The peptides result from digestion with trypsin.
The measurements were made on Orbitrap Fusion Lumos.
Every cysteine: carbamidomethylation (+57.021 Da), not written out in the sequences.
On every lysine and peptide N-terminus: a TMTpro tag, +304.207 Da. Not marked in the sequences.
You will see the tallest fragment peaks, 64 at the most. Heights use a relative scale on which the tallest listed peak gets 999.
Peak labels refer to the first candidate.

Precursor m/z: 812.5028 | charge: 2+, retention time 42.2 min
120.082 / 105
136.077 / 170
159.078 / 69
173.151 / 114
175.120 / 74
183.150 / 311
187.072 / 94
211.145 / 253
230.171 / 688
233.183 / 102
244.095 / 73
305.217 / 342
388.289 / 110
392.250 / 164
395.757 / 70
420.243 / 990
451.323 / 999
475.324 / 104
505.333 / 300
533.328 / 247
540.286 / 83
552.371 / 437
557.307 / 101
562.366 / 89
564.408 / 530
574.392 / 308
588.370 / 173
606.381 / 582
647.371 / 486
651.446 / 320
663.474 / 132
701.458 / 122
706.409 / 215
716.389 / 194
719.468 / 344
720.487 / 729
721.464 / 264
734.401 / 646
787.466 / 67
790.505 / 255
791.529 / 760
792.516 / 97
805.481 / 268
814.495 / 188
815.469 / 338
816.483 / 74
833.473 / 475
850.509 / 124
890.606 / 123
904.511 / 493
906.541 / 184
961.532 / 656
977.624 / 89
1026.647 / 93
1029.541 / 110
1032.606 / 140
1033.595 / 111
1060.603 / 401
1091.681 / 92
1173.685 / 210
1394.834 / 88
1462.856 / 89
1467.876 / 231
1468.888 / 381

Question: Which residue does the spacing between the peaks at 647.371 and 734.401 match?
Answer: The match is serine (S): gap 87.030, residue mass 87.032.

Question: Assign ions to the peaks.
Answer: whole tag (305.217) | a1 (392.250) | b1 (420.243) | y1 (451.323) | a2 (505.333) | b2 (533.328) | y2 (564.408) | b3 (647.371) | y3 (663.474) | a4 (706.409) | b4-18 (716.389) | b4 (734.401) | y5 (791.529) | a5 (805.481) | b5-18 (815.469) | b5 (833.473) | y6 (890.606) | b6 (904.511) | b7 (961.532) | a8 (1032.606) | b8 (1060.603) | y8 (1091.681) | b9 (1173.685)

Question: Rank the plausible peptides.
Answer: DINSVAGVLK - very high
Probably mixed in: AVVFETGEAGAASGAGSLPGEVR, charge 3, m/z 812.76; its peaks: y1 (175.120) | b2 (475.324) | y5 (557.307) | b3 (574.392) | b4 (721.464) | b5 (850.509) | y11 (1029.541)